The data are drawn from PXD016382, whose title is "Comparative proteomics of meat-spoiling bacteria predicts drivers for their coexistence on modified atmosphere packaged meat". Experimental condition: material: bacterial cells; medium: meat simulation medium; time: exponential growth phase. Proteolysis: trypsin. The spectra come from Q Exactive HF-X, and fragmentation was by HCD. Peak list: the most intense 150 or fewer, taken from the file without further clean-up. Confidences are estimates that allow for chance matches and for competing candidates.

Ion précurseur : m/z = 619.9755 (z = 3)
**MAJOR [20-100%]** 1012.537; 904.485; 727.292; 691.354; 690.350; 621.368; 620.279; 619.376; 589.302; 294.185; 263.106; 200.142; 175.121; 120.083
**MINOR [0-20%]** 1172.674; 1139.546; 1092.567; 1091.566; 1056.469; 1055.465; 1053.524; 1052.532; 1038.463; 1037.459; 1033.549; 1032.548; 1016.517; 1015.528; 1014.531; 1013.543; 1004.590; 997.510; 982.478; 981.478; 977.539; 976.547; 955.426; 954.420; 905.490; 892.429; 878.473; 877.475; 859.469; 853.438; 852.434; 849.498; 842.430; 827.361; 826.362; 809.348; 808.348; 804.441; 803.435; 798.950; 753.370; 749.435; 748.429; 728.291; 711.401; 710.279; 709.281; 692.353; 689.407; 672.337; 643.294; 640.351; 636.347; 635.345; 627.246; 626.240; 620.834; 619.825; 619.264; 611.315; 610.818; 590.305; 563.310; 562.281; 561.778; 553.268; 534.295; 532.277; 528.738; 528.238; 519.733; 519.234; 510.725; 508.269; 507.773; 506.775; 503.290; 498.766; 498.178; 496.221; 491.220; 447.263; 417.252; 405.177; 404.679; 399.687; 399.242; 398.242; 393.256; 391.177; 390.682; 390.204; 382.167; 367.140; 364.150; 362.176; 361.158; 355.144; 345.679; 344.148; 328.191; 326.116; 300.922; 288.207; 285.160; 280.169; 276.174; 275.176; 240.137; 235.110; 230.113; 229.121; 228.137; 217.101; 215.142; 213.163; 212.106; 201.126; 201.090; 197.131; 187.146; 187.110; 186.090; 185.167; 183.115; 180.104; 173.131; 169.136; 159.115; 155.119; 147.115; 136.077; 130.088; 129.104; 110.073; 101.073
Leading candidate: DNHMQTVQTITGDELR 0.90
Backbone bonds with an ion: 13 of 15 | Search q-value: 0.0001 | Measured neutral mass: 1856.905 Da
Assignments: 101.073 (imm. Q); 110.073 (imm. H); 173.131 (internal TV-CO); 175.121 (y1); 183.115 (internal TV-H2O); 187.146 (internal TI-CO); 197.131 (internal TI-H2O); 201.126 (internal TV); 215.142 (internal TI); 288.207 (y2); 345.679 (y6^2); 355.144 (b6-H2O^2); 361.158 (internal MQT); 364.150 (b6^2); 367.140 (b3); 399.242 (y3-H2O); 404.679 (b7-H2O^2); 405.177 (b7-H2O^2 iso1); 417.252 (y3); 498.178 (b4); 519.234 (b9-H2O^2); 519.733 (b9-H2O^2 iso1); 528.238 (b9^2); 528.738 (b9^2 iso1); 532.277 (y4); 589.302 (y5); 590.305 (y5 iso1); 626.240 (b5); 627.246 (b5 iso1); 672.337 (y6-H2O); 690.350 (y6); 691.354 (y6 iso1); 692.353 (y6 iso2); 709.281 (b6-H2O); 710.279 (b6-H2O iso1); 727.292 (b6); 728.291 (b6 iso1); 803.435 (y7); 804.441 (y7 iso1); 808.348 (b7-H2O); 809.348 (b7-H2O iso1); 826.362 (b7); 827.361 (b7 iso1); 904.485 (y8); 905.490 (y8 iso1); 954.420 (b8); 955.426 (b8 iso1); 1014.531 (y9-H2O); 1015.528 (y9-NH3); 1032.548 (y9); 1033.549 (y9 iso1); 1037.459 (b9-H2O); 1038.463 (b9-H2O iso1); 1055.465 (b9); 1056.469 (b9 iso1)
Probable second peptide in the scan: NIGIMAHIDAGK, 2+, precursor 620.34. Ions: 147.115 (y1); 228.137 (b2); 275.176 (y3); 285.160 (b3); 390.204 (y4); 398.242 (b4); 503.290 (y5); 640.351 (y6); 842.430 (y8); 1012.537 (y10)